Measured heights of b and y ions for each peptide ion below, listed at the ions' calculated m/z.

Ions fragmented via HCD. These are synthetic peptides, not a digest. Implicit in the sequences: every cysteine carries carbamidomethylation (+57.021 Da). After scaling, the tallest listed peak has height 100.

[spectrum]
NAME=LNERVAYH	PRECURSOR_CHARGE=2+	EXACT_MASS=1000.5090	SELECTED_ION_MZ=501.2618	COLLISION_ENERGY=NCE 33
m/z, Intensität %, Zuordnung
156.077, 100, y(1)
319.140, 12, y(2)
390.177, 3, y(3)
513.278, 13, b(4)
612.346, 11, b(5)
683.383, 33, b(6)
846.447, 40, b(7)

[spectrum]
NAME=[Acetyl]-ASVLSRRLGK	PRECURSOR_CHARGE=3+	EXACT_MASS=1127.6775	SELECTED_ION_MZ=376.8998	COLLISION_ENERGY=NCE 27
m/z, Intensität %, Zuordnung
159.113, 2, y(3)^2
201.087, 2, b(2)
358.730, 2, y(6)^2
415.272, 33, y(7)^2
464.806, 14, y(8)^2
491.793, 2, b(9)^2
508.322, 100, y(9)^2

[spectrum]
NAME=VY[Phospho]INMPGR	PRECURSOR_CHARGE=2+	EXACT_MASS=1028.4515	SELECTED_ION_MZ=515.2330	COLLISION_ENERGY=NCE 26
m/z, Intensität %, Zuordnung
175.119, 9, y(1)
232.140, 3, y(2)
329.193, 76, y(3)
343.105, 100, b(2)
456.189, 23, b(3)
460.234, 25, y(4)
570.232, 23, b(4)
574.277, 55, y(5)
687.361, 92, y(6)
701.273, 17, b(5)
930.390, 40, y(7)

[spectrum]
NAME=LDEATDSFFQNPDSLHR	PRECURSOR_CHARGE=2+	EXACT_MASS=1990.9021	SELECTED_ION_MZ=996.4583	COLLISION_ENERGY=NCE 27
m/z, Intensität %, Zuordnung
175.119, 30, y(1)
229.118, 21, b(2)
312.178, 30, y(2)
358.161, 23, b(3)
425.262, 11, y(3)
429.198, 15, b(4)
512.294, 33, y(4)
530.246, 8, b(5)
627.321, 3, y(5)
630.810, 3, y(10)^2
645.273, 15, b(6)
674.326, 6, y(11)^2
724.374, 100, y(6)
731.839, 5, y(12)^2
732.305, 14, b(7)
782.363, 18, y(13)^2
817.882, 15, y(14)^2
838.417, 70, y(7)
879.373, 14, b(8)
882.403, 23, y(15)^2
939.916, 8, y(16)^2
966.475, 53, y(8)
1026.442, 9, b(9)
1113.544, 64, y(9)
1154.500, 9, b(10)
1260.612, 26, y(10)
1268.543, 9, b(11)
1347.644, 36, y(11)
1462.671, 21, y(12)
1563.719, 15, y(13)
1634.756, 5, y(14)
1817.798, 3, b(16)

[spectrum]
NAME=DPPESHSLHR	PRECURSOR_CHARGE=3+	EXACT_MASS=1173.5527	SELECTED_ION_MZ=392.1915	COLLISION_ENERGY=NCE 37
m/z, Intensität %, Zuordnung
175.119, 83, y(1)
213.087, 13, b(2)
312.178, 31, y(2)
325.180, 27, y(5)^2
368.696, 20, y(6)^2
425.262, 33, y(3)
433.217, 5, y(7)^2
481.744, 17, y(8)^2
512.294, 100, y(4)
649.353, 30, y(5)
736.385, 67, y(6)
865.427, 41, y(7)

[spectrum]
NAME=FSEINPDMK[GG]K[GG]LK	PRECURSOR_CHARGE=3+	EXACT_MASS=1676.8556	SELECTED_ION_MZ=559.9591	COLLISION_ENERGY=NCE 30
m/z, Intensität %, Zuordnung
147.113, 18, y(1)
235.108, 22, b(2)
260.197, 9, y(2)
364.150, 10, b(3)
372.740, 2, y(4)^2
438.260, 7, y(5)^2
477.234, 3, b(4)
495.774, 4, y(6)^2
502.335, 18, y(3)
544.300, 100, y(7)^2
601.322, 32, y(8)^2
657.864, 8, y(9)^2
722.385, 8, y(10)^2
744.473, 15, y(4)
765.901, 23, y(11)^2
803.357, 2, b(7)
875.513, 16, y(5)
990.540, 7, y(6)
1087.593, 49, y(7)
1201.636, 10, y(8)
1314.720, 2, y(9)

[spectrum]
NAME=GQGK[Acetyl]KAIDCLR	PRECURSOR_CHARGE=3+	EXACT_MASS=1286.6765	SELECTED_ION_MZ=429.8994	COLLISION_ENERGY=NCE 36
m/z, Intensität %, Zuordnung
175.119, 30, y(1)
186.087, 25, b(2)
288.203, 12, y(2)
438.242, 4, y(7)^2
448.234, 89, y(3)
523.295, 4, y(8)^2
551.805, 3, y(9)^2
563.261, 99, y(4)
612.346, 3, b(6)
676.345, 55, y(5)
747.382, 100, y(6)
875.477, 41, y(7)

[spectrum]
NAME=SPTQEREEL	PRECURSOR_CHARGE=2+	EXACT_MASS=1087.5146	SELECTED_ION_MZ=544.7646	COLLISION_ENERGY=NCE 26
m/z, Intensität %, Zuordnung
132.102, 14, y(1)
185.092, 32, b(2)
286.140, 14, b(3)
414.198, 10, b(4)
452.722, 30, y(7)^2
479.217, 44, b(8)^2
501.249, 100, y(8)^2
546.288, 14, y(4)
675.331, 34, y(5)
803.389, 49, y(6)
904.437, 86, y(7)
957.427, 14, b(8)

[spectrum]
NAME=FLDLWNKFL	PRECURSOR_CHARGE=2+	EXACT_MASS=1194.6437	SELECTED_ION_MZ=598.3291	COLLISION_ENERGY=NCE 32
m/z, Intensität %, Zuordnung
132.102, 18, y(1)
261.160, 53, b(2)
279.170, 22, y(2)
376.187, 100, b(3)
407.265, 37, y(3)
489.271, 8, b(4)
521.308, 25, y(4)
675.350, 8, b(5)
707.388, 28, y(5)
789.393, 6, b(6)
820.472, 12, y(6)
917.488, 13, b(7)
935.499, 42, y(7)
1048.583, 8, y(8)
1064.556, 10, b(8)

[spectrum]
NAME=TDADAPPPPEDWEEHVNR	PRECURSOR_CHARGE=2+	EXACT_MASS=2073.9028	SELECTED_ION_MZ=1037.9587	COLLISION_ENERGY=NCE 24
m/z, Intensität %, Zuordnung
175.119, 1, y(1)
289.162, 1, y(2)
403.146, 3, b(4)
474.183, 6, b(5)
525.289, 1, y(4)
571.236, 5, b(6)
654.332, 3, y(5)
668.289, 3, b(7)
704.318, 9, y(11)^2
752.844, 6, y(12)^2
801.371, 100, y(13)^2
836.889, 8, y(14)^2
929.921, 4, y(16)^2
969.454, 4, y(7)
1310.576, 3, y(10)
1407.629, 6, y(11)
1504.682, 15, y(12)
1601.734, 10, y(13)

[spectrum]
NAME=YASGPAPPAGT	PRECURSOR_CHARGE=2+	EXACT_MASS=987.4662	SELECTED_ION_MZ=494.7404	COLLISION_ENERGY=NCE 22
m/z, Intensität %, Zuordnung
120.066, 26, y(1)
177.087, 14, y(2)
235.108, 21, b(2)
322.140, 6, b(3)
345.177, 10, y(4)
379.161, 3, b(4)
442.230, 100, y(5)
476.214, 4, b(5)
513.267, 1, y(6)
547.251, 34, b(6)
610.320, 2, y(7)
644.304, 7, b(7)
667.341, 3, y(8)
741.357, 3, b(8)
754.373, 4, y(9)
812.394, 24, b(9)

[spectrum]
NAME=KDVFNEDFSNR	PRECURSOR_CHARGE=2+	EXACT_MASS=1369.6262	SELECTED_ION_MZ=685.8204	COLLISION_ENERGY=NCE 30
m/z, Intensität %, Zuordnung
175.119, 27, y(1)
244.129, 67, b(2)
289.162, 9, y(2)
343.198, 65, b(3)
376.194, 23, y(3)
490.266, 27, b(4)
514.725, 2, y(8)^2
523.262, 95, y(4)
564.259, 1, y(9)^2
604.309, 6, b(5)
638.289, 51, y(5)
733.352, 6, b(6)
767.332, 44, y(6)
848.378, 16, b(7)
881.375, 84, y(7)
995.447, 2, b(8)
1028.443, 100, y(8)
1082.479, 1, b(9)
1127.512, 50, y(9)
1196.522, 1, b(10)
1242.539, 45, y(10)

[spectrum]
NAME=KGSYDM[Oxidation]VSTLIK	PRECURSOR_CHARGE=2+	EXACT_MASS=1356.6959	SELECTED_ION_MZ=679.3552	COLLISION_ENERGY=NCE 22
m/z, Intensität %, Zuordnung
147.113, 73, y(1)
186.124, 8, b(2)
260.197, 53, y(2)
373.281, 8, y(3)
474.329, 9, y(4)
549.760, 17, b(10)^2
551.246, 42, b(5)
561.361, 10, y(5)
606.302, 13, b(11)^2
615.308, 7, y(11)^2
797.350, 8, b(7)
807.464, 31, y(7)
922.491, 17, y(8)
985.430, 25, b(9)
1098.514, 100, b(10)
1172.587, 16, y(10)
1211.598, 89, b(11)
1229.608, 77, y(11)

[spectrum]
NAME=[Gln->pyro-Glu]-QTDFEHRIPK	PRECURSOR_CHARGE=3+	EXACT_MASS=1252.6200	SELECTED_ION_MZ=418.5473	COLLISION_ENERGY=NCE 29
m/z, Intensität %, Zuordnung
147.113, 12, y(1)
213.087, 18, b(2)
244.166, 46, y(2)
257.179, 8, y(4)^2
325.708, 64, y(5)^2
328.114, 7, b(3)
357.250, 5, y(3)
390.230, 49, y(6)^2
449.196, 20, b(7)^2
463.764, 83, y(7)^2
475.182, 2, b(4)
505.738, 7, b(8)^2
513.351, 12, y(4)
521.277, 100, y(8)^2
554.265, 5, b(9)^2
571.801, 11, y(9)^2
650.410, 17, y(5)
741.284, 2, b(6)
779.452, 7, y(6)
897.385, 4, b(7)
1010.469, 1, b(8)